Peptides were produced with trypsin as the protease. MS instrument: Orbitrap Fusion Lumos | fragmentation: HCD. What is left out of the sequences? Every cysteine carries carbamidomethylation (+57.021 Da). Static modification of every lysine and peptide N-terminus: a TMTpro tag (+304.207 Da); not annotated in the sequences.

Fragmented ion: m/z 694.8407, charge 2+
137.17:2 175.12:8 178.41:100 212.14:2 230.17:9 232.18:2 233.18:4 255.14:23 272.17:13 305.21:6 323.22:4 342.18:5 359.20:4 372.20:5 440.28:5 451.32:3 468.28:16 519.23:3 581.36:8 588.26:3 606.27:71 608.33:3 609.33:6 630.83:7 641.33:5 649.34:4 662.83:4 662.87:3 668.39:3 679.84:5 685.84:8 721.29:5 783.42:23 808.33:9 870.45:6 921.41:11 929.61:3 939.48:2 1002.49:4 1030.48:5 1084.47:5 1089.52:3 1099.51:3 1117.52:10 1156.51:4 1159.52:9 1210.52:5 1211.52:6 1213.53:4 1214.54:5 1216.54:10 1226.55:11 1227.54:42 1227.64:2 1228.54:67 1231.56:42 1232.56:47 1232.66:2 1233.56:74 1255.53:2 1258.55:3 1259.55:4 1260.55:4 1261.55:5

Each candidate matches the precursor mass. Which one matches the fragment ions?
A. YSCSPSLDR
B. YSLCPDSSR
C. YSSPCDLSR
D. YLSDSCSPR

(D)

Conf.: 0.99
Peaks accounted for: 175.12 (y1) | 272.17 (y2) | 359.20 (y3) | 519.23 (y4) | 606.27 (y5) | 721.29 (y6) | 808.33 (y7) | 921.41 (y8) | 468.28 (b1) | 581.36 (b2) | 668.39 (b3) | 783.42 (b4) | 870.45 (b5) | 1030.48 (b6) | 1117.52 (b7) | 255.14 (y2-NH3) | 342.18 (y3-NH3) | 588.26 (y5-H2O) | 1099.51 (b7-H2O) | 440.28 (a1) | 1002.49 (a6) | 1089.52 (a7) | 685.84 (p-H2O²⁺) | 305.21 (intact tag)